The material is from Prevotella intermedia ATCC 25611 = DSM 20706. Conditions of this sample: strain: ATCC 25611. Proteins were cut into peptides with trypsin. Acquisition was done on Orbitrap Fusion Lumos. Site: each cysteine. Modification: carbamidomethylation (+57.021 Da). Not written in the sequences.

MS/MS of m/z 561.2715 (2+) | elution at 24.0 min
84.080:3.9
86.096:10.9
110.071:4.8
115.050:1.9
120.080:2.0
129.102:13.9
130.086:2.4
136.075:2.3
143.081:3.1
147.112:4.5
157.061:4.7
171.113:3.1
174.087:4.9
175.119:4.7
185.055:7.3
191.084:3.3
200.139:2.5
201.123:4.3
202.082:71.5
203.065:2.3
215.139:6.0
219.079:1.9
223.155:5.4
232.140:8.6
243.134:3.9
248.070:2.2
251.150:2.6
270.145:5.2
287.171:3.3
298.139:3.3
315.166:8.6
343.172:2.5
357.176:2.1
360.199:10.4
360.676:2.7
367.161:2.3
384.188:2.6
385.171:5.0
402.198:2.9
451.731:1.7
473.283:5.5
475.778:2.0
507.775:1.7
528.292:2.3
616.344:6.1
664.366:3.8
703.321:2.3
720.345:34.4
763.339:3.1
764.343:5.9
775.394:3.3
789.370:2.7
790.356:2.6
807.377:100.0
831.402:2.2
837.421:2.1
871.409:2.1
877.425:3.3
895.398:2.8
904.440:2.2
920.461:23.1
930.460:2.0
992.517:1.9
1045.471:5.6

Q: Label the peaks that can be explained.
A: 86.10: imm L/I | 174.09: a2 | 175.12: y1 | 185.06: b2-NH3 | 201.12: internal-IS | 202.08: b2 | 232.14: y2 | 248.07: internal-SC | 287.17: a3 | 298.14: b3-NH3 | 315.17: b3 | 343.17: y3-NH3 | 360.20: y3 | 360.68: y6++ | 384.19: b4-H2O | 385.17: b4-NH3 | 402.20: b4 | 451.73: y8-H2O++ | 473.28: y4 | 703.32: y6-NH3 | 720.35: y6 | 789.37: y7-H2O | 790.36: y7-NH3 | 807.38: y7 | 920.46: y8

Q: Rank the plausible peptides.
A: SNISCSIQGR
Certainty: 99%